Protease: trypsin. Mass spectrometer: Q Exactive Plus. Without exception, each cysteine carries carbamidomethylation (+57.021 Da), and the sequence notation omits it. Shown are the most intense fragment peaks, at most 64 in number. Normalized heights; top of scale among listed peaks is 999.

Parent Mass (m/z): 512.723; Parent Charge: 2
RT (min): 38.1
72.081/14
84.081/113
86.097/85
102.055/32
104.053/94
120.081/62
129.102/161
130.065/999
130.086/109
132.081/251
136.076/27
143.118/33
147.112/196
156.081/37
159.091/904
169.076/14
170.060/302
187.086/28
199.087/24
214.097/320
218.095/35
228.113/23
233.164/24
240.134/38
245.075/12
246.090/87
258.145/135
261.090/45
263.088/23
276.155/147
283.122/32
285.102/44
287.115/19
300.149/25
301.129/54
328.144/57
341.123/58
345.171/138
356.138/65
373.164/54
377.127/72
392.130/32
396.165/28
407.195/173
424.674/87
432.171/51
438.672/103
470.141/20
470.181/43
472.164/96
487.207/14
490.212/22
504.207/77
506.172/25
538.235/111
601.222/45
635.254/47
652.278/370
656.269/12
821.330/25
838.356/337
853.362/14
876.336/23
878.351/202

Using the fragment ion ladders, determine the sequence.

The precursor m/z of 512.723 at charge 2+ translates to a neutral mass of 1023.431 Da.

Start at 19.018 (water plus a proton) and follow the y series from the C-terminus:
y1 147.112: +128.094 = K
y2 276.155: +129.043 = E
y3 407.195: +131.040 = M
y4 538.235: +131.040 = M
y5 652.278: +114.043 = N
y6 838.356: +186.078 = W
From the final y ion to the full peptide (MH+): 186.08 = W

From a start of one proton (1.007), the b ions read from the N-terminal end:
b2 373.164: +372.157 = possibly W + W
b3 487.207: +114.043 = N

So the match is WWNMMEK, and its mass works out to 1023.431 Da.

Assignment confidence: near certain
Explained peaks: imm W = 159.091; y5 = 652.278; y6 = 838.356; y1 = 147.112; y3 = 407.195; y1-H2O = 129.102; y2 = 276.155; a2 = 345.171; y2-H2O = 258.145; imm K-NH3 = 84.081; y4 = 538.235; y1-NH3 = 130.086; imm M = 104.053; internal NM = 246.090; precursor-NH3 2+ = 504.207; internal NMM = 377.127; internal WN = 301.129; b2 = 373.164; internal WNM = 432.171; y5-NH3 = 635.254; b4-NH3 = 601.222; internal ME = 261.090; b3-NH3 = 470.181; internal NM-CO = 218.095; internal MME = 392.130; imm E = 102.055; internal NMME = 506.172; y6-NH3 = 821.330; internal MM = 263.088; b3 = 487.207